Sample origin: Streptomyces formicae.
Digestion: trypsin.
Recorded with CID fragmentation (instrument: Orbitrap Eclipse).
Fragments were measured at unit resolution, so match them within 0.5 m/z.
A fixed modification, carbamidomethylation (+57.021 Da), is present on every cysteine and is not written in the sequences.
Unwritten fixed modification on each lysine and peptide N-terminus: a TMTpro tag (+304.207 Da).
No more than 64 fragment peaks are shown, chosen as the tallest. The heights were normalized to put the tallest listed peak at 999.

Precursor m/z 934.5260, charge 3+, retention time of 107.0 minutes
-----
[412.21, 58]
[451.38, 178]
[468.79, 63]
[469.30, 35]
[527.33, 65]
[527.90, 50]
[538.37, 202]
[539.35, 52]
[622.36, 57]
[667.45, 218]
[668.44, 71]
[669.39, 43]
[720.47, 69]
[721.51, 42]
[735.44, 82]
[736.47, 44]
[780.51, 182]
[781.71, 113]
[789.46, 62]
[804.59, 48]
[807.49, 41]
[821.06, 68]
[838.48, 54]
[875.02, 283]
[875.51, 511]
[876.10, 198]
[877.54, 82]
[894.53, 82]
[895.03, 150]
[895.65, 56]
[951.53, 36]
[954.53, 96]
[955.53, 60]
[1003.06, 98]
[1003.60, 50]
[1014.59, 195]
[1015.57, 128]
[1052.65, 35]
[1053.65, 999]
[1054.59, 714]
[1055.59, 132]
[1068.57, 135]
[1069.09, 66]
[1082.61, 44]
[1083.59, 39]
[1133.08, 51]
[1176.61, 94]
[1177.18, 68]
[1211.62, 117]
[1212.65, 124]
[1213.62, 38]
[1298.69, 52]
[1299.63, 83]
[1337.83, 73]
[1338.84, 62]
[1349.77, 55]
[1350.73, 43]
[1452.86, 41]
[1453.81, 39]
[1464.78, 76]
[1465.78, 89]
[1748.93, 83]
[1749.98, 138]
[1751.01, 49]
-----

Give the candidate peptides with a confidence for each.
TGASVSFVPAQDPIISFLESK
ID confidence: 99%

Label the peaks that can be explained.
- y1, 451.38
- y2, 538.37
- y3, 667.45
- y4, 780.51
- y6, 1014.59
- y9, 1337.83
- y10, 1452.86
- y13, 1748.93
- y13^2+, 875.02
- b5, 720.47
- b6, 807.49
- b7, 954.53
- b8, 1053.65
- b11, 1349.77
- b12, 1464.78
- b15^2+, 894.53
- b18^2+, 1068.57
- b20^2+, 1176.61
- b6-H2O, 789.46
- y2 13C, 539.35
- y3 13C, 668.44
- b5 13C, 721.51
- b7 13C, 955.53
- y6 13C, 1015.57
- b8 13C, 1054.59
- y9 13C, 1338.84
- b11 13C, 1350.73
- y10 13C, 1453.81

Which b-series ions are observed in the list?
b5, b6, b7, b8, b11, b12, b15, b18 and b20.

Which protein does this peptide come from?
Alpha-glucosides-binding periplasmic protein AglE (KY5_3136, A0A291Q9P4), residues 93 to 113.